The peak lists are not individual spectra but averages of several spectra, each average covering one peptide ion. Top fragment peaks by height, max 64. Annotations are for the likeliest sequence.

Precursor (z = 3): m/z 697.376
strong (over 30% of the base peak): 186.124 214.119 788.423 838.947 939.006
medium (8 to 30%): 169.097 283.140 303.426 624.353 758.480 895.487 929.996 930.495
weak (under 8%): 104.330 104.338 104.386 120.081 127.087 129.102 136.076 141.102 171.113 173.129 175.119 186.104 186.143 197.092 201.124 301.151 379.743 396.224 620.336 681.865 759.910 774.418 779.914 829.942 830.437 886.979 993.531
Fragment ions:
mz,ion
175.119,y1 +R
758.480,y5
379.743,y5++
624.353,y9++
681.865,y10++ +D
759.910,y12++ +GV
788.423,y13++ +G
838.947,y14++ +T
895.487,y15++ +L
939.006,y16++ +S
214.119,b2 +NV
301.151,b3 +S
779.914,y13-NH3++
829.942,y14-H2O++
830.437,y14-NH3++
886.979,y15-NH3++
929.996,y16-H2O++
930.495,y16-NH3++
197.092,b2-NH3
283.140,b3-H2O
396.224,b4-H2O
186.124,a2
173.129,internal-SL-CO
201.124,internal-SL
120.081,imm(F)
Proposed sequence: NVSLTGGVDNLFDKRLWR
Reliability: confident
Modified residues: none
Theoretical neutral mass: 2089.1069 Da
Explained intensity: 86%
Protein: Ferrienterobactin receptor (fepA, P05825)
Position in protein: 690-707

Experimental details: The sample was taken from Escherichia coli. Dissociation method: HCD.